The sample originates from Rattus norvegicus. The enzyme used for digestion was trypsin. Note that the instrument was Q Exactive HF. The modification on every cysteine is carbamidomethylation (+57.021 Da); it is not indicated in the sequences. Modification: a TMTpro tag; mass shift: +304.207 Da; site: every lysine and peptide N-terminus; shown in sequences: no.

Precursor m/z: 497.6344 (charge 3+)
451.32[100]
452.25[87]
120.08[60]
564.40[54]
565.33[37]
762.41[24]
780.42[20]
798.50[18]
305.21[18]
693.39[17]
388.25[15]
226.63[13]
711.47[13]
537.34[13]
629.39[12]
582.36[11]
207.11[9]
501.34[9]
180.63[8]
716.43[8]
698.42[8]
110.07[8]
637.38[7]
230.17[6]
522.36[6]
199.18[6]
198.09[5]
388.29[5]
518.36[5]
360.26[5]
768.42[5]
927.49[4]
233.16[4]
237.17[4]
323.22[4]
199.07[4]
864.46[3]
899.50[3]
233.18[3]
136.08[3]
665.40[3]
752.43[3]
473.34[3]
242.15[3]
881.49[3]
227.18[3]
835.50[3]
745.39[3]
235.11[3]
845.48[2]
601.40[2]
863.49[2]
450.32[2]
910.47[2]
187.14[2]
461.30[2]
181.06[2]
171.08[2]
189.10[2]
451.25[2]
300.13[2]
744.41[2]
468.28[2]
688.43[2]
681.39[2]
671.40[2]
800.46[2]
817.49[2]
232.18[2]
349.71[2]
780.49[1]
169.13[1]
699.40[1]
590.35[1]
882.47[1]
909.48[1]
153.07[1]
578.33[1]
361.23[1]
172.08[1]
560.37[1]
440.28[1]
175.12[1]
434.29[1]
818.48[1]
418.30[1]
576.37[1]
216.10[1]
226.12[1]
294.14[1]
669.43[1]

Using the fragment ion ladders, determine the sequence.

At charge 3+, a precursor m/z of 497.6344 gives a neutral mass of 1489.881 Da.

y ions: C-terminus first, starting mass water plus a proton (19.018):
y1 451.32: +432.30 = K(+304.21)
y2 564.40: +113.08 = L/I
y3 711.47: +147.07 = F
y4 798.50: +87.03 = S
Going from the last y ion to the whole peptide (MH+): 692.39 = unidentified residues

b-ion series, N-terminus onward, starting at 1.007 (a proton):
b1 452.25: +451.24 = M(+15.99) with the terminal +304.21
b2 565.33: +113.08 = L/I
b3 693.39: +128.06 = Q
b4 780.42: +87.03 = S
b5 927.49: +147.07 = F
What is left from the last b ion to MH+ less water: 545.39 = perhaps K(+304.21) + L/I (order unknown)

Result: M[Oxidation]LQSFIK, 1489.882 Da (calculated). Note that the steps do not separate L from I.

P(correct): 99%
Interpreted peaks: 451.32 y1; 452.25 b1; 120.08 immonium F; 564.40 y2; 565.33 b2; 762.41 b4-H2O; 780.42 b4; 798.50 y4; 305.21 intact tag; 693.39 b3; 711.47 y3; 537.34 a2; 629.39 b3-CH4SO; 207.11 int SF-CO; 501.34 b2-CH4SO; 716.43 b4-CH4SO; 198.09 int QS-H2O; 927.49 b5; 899.50 a5; 665.40 a3; 752.43 a4; 242.15 int LQ; 235.11 int SF; 863.49 b5-CH4SO; 910.47 b5-NH3; 780.49 y4-H2O; 909.48 b5-H2O; 434.29 y1-NH3; 216.10 int QS